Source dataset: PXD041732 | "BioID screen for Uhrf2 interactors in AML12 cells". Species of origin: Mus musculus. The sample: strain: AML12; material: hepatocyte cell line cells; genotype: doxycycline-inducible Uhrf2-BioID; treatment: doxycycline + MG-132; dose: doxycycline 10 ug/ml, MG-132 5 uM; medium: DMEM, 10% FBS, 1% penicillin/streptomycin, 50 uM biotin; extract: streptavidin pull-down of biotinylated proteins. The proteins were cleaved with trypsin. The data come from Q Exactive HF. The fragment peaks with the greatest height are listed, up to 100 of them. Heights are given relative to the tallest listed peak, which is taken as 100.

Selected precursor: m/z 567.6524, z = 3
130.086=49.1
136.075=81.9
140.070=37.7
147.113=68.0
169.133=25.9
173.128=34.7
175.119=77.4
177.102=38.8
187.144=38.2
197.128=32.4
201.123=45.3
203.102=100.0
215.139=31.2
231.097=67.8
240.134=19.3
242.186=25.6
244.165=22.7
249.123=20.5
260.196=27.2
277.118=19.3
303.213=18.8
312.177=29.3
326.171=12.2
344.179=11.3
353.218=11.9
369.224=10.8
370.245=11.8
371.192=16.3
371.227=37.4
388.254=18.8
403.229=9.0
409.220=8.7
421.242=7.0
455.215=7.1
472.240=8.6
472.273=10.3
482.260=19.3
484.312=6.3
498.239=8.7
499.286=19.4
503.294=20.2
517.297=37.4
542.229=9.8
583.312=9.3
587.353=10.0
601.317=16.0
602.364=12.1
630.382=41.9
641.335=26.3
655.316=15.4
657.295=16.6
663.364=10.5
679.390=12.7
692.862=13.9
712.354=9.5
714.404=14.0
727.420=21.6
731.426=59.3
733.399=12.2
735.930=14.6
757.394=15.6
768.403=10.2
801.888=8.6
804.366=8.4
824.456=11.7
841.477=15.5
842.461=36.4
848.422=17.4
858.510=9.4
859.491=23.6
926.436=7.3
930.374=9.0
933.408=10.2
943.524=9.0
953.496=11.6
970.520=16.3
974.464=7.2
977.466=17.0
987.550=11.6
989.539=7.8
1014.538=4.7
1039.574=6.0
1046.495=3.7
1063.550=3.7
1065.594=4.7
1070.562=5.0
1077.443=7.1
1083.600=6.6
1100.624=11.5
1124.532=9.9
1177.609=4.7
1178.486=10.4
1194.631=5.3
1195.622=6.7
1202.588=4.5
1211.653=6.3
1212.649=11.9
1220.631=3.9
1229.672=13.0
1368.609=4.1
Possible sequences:
#1 TELKELQQTLEQLK (prob. 99%)
Molecular formula: C74H129N19O26
Calculated monoisotopic mass: 1699.9356 Da
Precursor mass error: -0.1 ppm
Backbone bonds with an ion: 12 of 13
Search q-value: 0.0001
Protein match: Nuclear mitotic apparatus protein 1 (Numa1, E9Q7G0)
Order taken from the database: T1-E2
What each peak is: 203.102 (a2) | 147.113 (y1) | 231.097 (b2) | 731.426 (y6) | 130.086 (y1-17) | 630.382 (y5) | 187.144 (internal-TL-28) | 371.227 (y3-17) | 517.297 (y4) | 842.461 (b7) | 197.128 (internal-TL-18) | 215.139 (internal-TL) | 260.196 (y2) | 242.186 (y2-18) | 859.491 (y7) | 727.420 (y12-17^2) | 499.286 (y4-18) | 388.254 (y3) | 970.520 (b8) | 371.192 (internal-ELQ) | 601.317 (b5) | 841.477 (y7-18) | 735.930 (y12^2) | 714.404 (b6) | 1229.672 (y10) | 679.390 (y11^2) | 326.171 (b3-18) | 1212.649 (y10-17) | 370.245 (y3-18) | 824.456 (b7-18) | 953.496 (b8-17) | 987.550 (y8) | 1100.624 (y9) | 344.179 (b3) | 472.273 (b4) | 583.312 (b5-18) | 472.240 (internal-QTLE) | 421.242 (y7-18^2) | 1083.600 (y9-17) | 1211.653 (y10-18) | 484.312 (internal-LKEL)